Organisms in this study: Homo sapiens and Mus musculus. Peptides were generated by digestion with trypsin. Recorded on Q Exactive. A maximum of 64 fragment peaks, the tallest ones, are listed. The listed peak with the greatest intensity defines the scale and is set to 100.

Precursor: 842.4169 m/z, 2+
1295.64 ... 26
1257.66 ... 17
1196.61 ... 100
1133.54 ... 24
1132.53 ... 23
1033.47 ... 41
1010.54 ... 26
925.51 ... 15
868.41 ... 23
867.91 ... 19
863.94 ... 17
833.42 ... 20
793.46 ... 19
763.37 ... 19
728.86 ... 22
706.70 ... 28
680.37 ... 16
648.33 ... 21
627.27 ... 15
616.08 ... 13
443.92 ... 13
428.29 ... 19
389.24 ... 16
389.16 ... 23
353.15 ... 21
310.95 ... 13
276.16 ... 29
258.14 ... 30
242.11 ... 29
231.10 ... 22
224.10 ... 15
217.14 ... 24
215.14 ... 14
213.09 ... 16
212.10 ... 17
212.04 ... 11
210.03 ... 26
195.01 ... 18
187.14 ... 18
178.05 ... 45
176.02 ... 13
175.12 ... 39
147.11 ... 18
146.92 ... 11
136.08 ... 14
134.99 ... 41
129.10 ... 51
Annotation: 147.11 y1 | 276.16 y2 | 389.24 y3 | 680.37 y5 | 1010.54 y8 | 1196.61 y10 | 648.33 y11²⁺ | 763.37 y13²⁺ | 389.16 b4 | 1132.53 b11 | 129.10 y1-H2O | 258.14 y2-H2O | 242.11 b3-H2O | 833.42 prec-H2O²⁺ | 136.08 imm Y
Best candidate: ASTEVGEMAKQYIEK
Reliability: almost certain
Modifications: none | Calculated mass: 1682.8185 Da | Matched intensity: 39% | Cleavages seen: 9 of 14 | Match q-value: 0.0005 | Species: Homo sapiens